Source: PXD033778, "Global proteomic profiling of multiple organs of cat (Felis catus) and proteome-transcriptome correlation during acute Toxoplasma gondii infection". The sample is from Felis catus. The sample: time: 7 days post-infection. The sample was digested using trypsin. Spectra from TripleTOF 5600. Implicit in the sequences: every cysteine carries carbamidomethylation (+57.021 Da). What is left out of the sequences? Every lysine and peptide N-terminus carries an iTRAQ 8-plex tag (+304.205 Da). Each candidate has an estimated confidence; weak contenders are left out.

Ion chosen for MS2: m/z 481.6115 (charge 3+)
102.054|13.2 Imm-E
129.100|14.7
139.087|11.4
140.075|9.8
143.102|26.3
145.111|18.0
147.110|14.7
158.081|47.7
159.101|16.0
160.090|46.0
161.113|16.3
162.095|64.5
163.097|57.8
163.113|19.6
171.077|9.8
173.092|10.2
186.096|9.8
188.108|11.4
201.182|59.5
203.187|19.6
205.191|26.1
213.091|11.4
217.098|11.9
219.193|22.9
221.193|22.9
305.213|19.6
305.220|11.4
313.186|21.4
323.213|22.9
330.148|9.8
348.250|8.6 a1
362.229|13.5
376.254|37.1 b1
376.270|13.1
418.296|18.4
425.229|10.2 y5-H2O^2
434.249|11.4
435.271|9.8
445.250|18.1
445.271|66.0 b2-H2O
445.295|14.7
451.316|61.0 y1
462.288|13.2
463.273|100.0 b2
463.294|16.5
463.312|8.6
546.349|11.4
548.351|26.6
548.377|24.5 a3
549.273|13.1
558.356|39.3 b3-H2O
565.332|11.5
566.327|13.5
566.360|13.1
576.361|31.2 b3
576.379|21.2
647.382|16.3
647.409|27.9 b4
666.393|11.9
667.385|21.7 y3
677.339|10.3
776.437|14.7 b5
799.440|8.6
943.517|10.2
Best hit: ASLAETDK 98%
Error: -7.7 ppm | Explained intensity: 32% | Protein's organism: Felis catus | Measured neutral mass: 1441.813 Da